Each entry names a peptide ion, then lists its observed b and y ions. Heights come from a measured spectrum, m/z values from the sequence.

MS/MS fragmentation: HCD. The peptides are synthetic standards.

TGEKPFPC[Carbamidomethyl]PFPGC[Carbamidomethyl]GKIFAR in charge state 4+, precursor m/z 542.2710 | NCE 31
peak 159.076 I=6.2 b2+ | peak 175.119 I=5.0 y1+ | peak 246.156 I=0.9 y2+ | peak 288.119 I=1.9 b3+ |
peak 330.671 I=1.9 b6++ | peak 335.848 I=2.0 y9+++ | peak 379.198 I=9.0 b7++ | peak 393.224 I=2.6 y3+ |
peak 416.214 I=1.9 b4+ | peak 417.222 I=3.7 y11+++ | peak 426.231 I=3.7 y7++ | peak 454.742 I=5.4 y8++ |
peak 459.213 I=4.9 b8++ | peak 470.565 I=0.8 y12+++ | peak 502.916 I=5.7 y13+++ | peak 503.269 I=100.0 y9++ |
peak 506.309 I=3.7 y4+ | peak 513.267 I=1.8 b5+ | peak 576.803 I=11.5 y10++ | peak 581.273 I=0.9 b10++ |
peak 625.329 I=38.4 y11++ | peak 626.988 I=2.4 y16+++ | peak 660.335 I=29.6 b6+ | peak 670.003 I=1.3 y17+++ |
peak 689.010 I=1.8 y18+++ | peak 691.425 I=4.2 y6+ | peak 705.344 I=4.8 y12++ | peak 753.871 I=3.9 y13++ |
peak 757.388 I=2.2 b7+ | peak 827.405 I=1.5 y14++ | peak 851.456 I=2.0 y7+ | peak 875.931 I=2.3 y15++ |
peak 908.477 I=4.0 y8+ | peak 917.419 I=5.2 b8+ | peak 1005.530 I=15.1 y9+ | peak 1249.651 I=1.1 y11+

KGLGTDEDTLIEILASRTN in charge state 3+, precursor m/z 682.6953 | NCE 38
peak 133.061 I=10.5 y1+ | peak 186.124 I=1.2 b2+ | peak 234.108 I=11.7 y2+ | peak 299.208 I=3.1 b3+ |
peak 390.210 I=11.0 y3+ | peak 457.277 I=3.6 b5+ | peak 459.214 I=10.3 b9++ | peak 477.242 I=43.8 y4+ |
peak 515.756 I=3.9 b10++ | peak 548.279 I=100.0 y5+ | peak 572.298 I=9.7 b11++ | peak 572.304 I=9.7 b6+ |
peak 661.363 I=79.4 y6+ | peak 701.346 I=7.3 b7+ | peak 774.447 I=35.3 y7+ | peak 816.373 I=15.9 b8+ |
peak 903.489 I=36.0 y8+ | peak 917.421 I=45.4 b9+ | peak 1016.573 I=8.6 y9+ | peak 1030.505 I=71.1 b10+ |
peak 1143.589 I=13.3 b11+ | peak 1272.632 I=17.3 b12+ | peak 1385.716 I=1.8 b13+

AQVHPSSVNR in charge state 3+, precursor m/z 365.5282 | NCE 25
peak 175.119 I=46.1 y1+ | peak 200.103 I=14.6 b2+ | peak 289.162 I=3.8 y2+ | peak 330.177 I=29.3 y6++ |
peak 354.177 I=12.7 b7++ | peak 388.230 I=3.0 y3+ | peak 398.707 I=16.8 y7++ | peak 448.241 I=19.9 y8++ |
peak 475.262 I=10.2 y4+ | peak 512.270 I=8.0 y9++ | peak 562.294 I=11.0 y5+ | peak 659.347 I=100.0 y6+ |
peak 796.406 I=3.7 y7+

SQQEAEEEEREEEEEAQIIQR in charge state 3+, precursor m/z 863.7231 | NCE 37
peak 175.119 I=92.1 y1+ | peak 216.098 I=37.1 b2+ | peak 303.178 I=16.7 y2+ | peak 416.262 I=50.7 y3+ |
peak 529.346 I=23.2 y4+ | peak 657.404 I=30.2 y5+ | peak 673.279 I=18.7 b6+ | peak 728.441 I=46.7 y6+ |
peak 765.381 I=46.1 y12++ | peak 802.321 I=12.1 b7+ | peak 829.903 I=48.1 y13++ | peak 857.484 I=36.9 y7+ |
peak 894.424 I=38.7 y14++ | peak 958.945 I=47.1 y15++ | peak 986.527 I=38.0 y8+ | peak 1023.467 I=58.6 y16++ |
peak 1058.985 I=100.0 y17++ | peak 1060.406 I=16.8 b9+ | peak 1115.569 I=41.1 y9+ | peak 1123.506 I=60.3 y18++ |
peak 1187.536 I=38.1 y19++ | peak 1244.612 I=19.9 y10+ | peak 1373.654 I=21.4 y11+

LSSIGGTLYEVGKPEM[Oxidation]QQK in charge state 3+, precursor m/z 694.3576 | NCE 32
peak 138.089 I=1.2 y2++ | peak 147.113 I=5.9 y1+ | peak 201.123 I=48.6 b2+ | peak 275.171 I=6.0 y2+ |
peak 288.155 I=13.6 b3+ | peak 388.684 I=2.0 y6++ | peak 401.239 I=1.0 b4+ | peak 403.230 I=4.0 y3+ |
peak 452.731 I=2.0 y7++ | peak 481.242 I=3.0 y8++ | peak 530.776 I=5.2 y9++ | peak 550.265 I=9.5 y4+ |
peak 595.298 I=6.8 y10++ | peak 616.330 I=1.7 b7+ | peak 676.829 I=16.6 y11++ | peak 679.308 I=2.1 y5+ |
peak 701.882 I=1.5 b14++ | peak 733.371 I=14.0 y12++ | peak 766.404 I=2.4 b15++ | peak 776.361 I=61.6 y6+ |
peak 783.895 I=5.2 y13++ | peak 812.406 I=18.3 y14++ | peak 840.917 I=100.0 y15++ | peak 897.459 I=26.6 y16++ |
peak 904.456 I=11.6 y7+ | peak 940.975 I=21.6 y17++ | peak 961.477 I=40.9 y8+ | peak 984.491 I=17.9 y18++ |
peak 1060.546 I=17.3 y9+ | peak 1189.588 I=14.1 y10+ | peak 1352.651 I=14.0 y11+ | peak 1465.736 I=3.6 y12+

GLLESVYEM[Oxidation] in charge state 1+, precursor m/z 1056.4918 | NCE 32
peak 166.053 I=92.8 y1+ | peak 171.113 I=14.8 b2+ | peak 284.197 I=44.1 b3+ | peak 295.096 I=61.4 y2+ |
peak 413.239 I=25.0 b4+ | peak 458.159 I=100.0 y3+ | peak 500.271 I=19.4 b5+ | peak 557.228 I=16.2 y4+ |
peak 599.340 I=16.1 b6+ | peak 644.260 I=7.1 y5+ | peak 762.403 I=5.1 b7+ | peak 773.302 I=1.5 y6+ |
peak 886.386 I=1.9 y7+

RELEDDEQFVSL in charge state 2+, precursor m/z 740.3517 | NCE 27
peak 132.102 I=26.3 y1+ | peak 219.134 I=88.4 y2+ | peak 318.202 I=17.9 y3+ | peak 508.220 I=25.1 b8++ |
peak 581.754 I=64.1 b9++ | peak 674.804 I=24.7 b11++ | peak 758.332 I=20.3 b6+ | peak 887.374 I=34.0 b7+ |
peak 1015.433 I=100.0 b8+ | peak 1162.501 I=95.3 b9+ | peak 1261.570 I=65.3 b10+

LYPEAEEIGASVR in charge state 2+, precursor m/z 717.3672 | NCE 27
peak 175.119 I=0.8 y1+ | peak 274.187 I=0.3 y2+ | peak 277.155 I=3.9 b2+ | peak 361.219 I=1.3 y3+ |
peak 374.207 I=0.2 b3+ | peak 432.257 I=1.3 y4+ | peak 466.246 I=0.1 y9++ | peak 489.278 I=8.5 y5+ |
peak 503.250 I=0.2 b4+ | peak 530.767 I=0.2 y10++ | peak 574.287 I=0.4 b5+ | peak 579.293 I=100.0 y11++ |
peak 602.362 I=4.9 y6+ | peak 660.825 I=4.4 y12++ | peak 703.330 I=0.2 b6+ | peak 731.405 I=4.9 y7+ |
peak 832.372 I=0.4 b7+ | peak 860.447 I=5.2 y8+ | peak 931.484 I=11.9 y9+ | peak 945.456 I=0.3 b8+ |
peak 1002.478 I=0.1 b9+ | peak 1060.527 I=4.3 y10+ | peak 1157.580 I=17.8 y11+ | peak 1320.643 I=0.1 y12+

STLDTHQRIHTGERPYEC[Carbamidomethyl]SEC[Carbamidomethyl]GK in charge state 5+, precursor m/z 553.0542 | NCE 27
peak 189.087 I=100.0 b2+ | peak 204.134 I=9.5 y2+ | peak 364.165 I=21.0 y3+ | peak 493.208 I=12.9 y4+ |
peak 660.300 I=20.2 y16+++ | peak 702.986 I=38.2 y17+++ | peak 736.301 I=19.0 y12++ | peak 748.673 I=17.7 y18+++ |
peak 782.355 I=31.8 y19+++ | peak 786.825 I=28.5 y13++ | peak 820.698 I=43.9 y20+++

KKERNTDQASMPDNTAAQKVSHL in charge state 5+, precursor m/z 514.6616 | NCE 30
peak 129.102 I=32.1 b2++ | peak 132.102 I=6.3 y1+ | peak 269.161 I=11.0 y2+ | peak 334.177 I=3.1 b8+++ |
peak 356.193 I=10.6 y3+ | peak 386.867 I=5.0 b10+++ | peak 427.558 I=54.0 y12+++ | peak 436.733 I=9.1 b7++ |
peak 455.261 I=6.6 y4+ | peak 471.238 I=6.5 y13+++ | peak 500.762 I=19.1 b8++ | peak 534.793 I=13.0 y10++ |
peak 536.281 I=37.8 b9++ | peak 579.797 I=100.0 b10++ | peak 583.356 I=8.1 y5+ | peak 592.307 I=16.3 y11++ |
peak 640.833 I=86.0 y12++ | peak 645.317 I=25.8 b11++ | peak 706.354 I=4.8 y13++ | peak 711.415 I=3.3 y6+ |
peak 782.452 I=10.7 y7+ | peak 853.489 I=8.4 y8+

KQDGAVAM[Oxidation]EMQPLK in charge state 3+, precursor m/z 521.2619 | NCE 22
peak 147.113 I=31.7 y1+ | peak 260.197 I=6.1 y2+ | peak 300.161 I=10.2 b6++ | peak 308.678 I=4.6 y5++ |
peak 335.680 I=30.3 b7++ | peak 357.250 I=67.5 y3+ | peak 372.188 I=3.1 b3+ | peak 373.199 I=2.6 y6++ |
peak 409.197 I=36.3 b8++ | peak 446.717 I=58.8 y7++ | peak 473.719 I=38.0 b9++ | peak 482.236 I=75.3 y8++ |
peak 485.308 I=21.1 y4+ | peak 531.770 I=8.1 y9++ | peak 539.239 I=8.1 b10++ | peak 599.315 I=100.0 b6+ |
peak 603.268 I=26.3 b11++ | peak 616.349 I=42.3 y5+ | peak 651.794 I=8.9 b12++ | peak 670.352 I=71.0 b7+ |
peak 708.336 I=13.2 b13++ | peak 717.342 I=4.3 y13++ | peak 745.391 I=74.2 y6+ | peak 817.387 I=11.4 b8+ |
peak 892.427 I=40.5 y7+ | peak 946.430 I=11.2 b9+ | peak 963.464 I=18.8 y8+ | peak 1205.529 I=2.8 b11+

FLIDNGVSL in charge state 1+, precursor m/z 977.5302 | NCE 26
peak 219.134 I=5.4 y2+ | peak 261.160 I=33.6 b2+ | peak 374.244 I=12.2 b3+ | peak 489.267 I=13.6 y5+ |
peak 489.271 I=13.6 b4+ | peak 603.314 I=27.4 b5+ | peak 604.294 I=63.3 y6+ | peak 660.335 I=18.3 b6+ |
peak 717.378 I=100.0 y7+ | peak 759.404 I=58.6 b7+ | peak 830.462 I=7.2 y8+ | peak 846.436 I=19.3 b8+

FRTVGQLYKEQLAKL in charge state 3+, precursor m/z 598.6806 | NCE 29
peak 132.102 I=18.8 y1+ | peak 260.197 I=77.3 y2+ | peak 304.177 I=8.8 b2+ | peak 331.234 I=18.7 y3+ |
peak 345.190 I=15.9 b6++ | peak 401.732 I=9.0 b7++ | peak 405.224 I=4.6 b3+ | peak 415.261 I=13.3 y7++ |
peak 444.318 I=7.7 y4+ | peak 483.264 I=3.1 b8++ | peak 496.792 I=14.2 y8++ | peak 504.293 I=17.3 b4+ |
peak 547.311 I=3.2 b9++ | peak 561.314 I=100.0 b5+ | peak 572.377 I=8.2 y5+ | peak 611.833 I=28.3 b10++ |
peak 617.364 I=1.5 y10++ | peak 645.874 I=3.2 y11++ | peak 675.862 I=46.6 b11++ | peak 689.373 I=76.5 b6+ |
peak 701.419 I=24.9 y6+ | peak 732.404 I=36.5 b12++ | peak 745.932 I=10.9 y13++ | peak 767.922 I=77.6 b13++ |
peak 802.457 I=64.0 b7+ | peak 829.514 I=26.7 y7+ | peak 831.970 I=18.3 b14++ | peak 965.520 I=63.8 b8+ |
peak 992.578 I=17.7 y8+ | peak 1093.615 I=6.9 b9+ | peak 1105.662 I=3.4 y9+ | peak 1222.658 I=4.2 b10+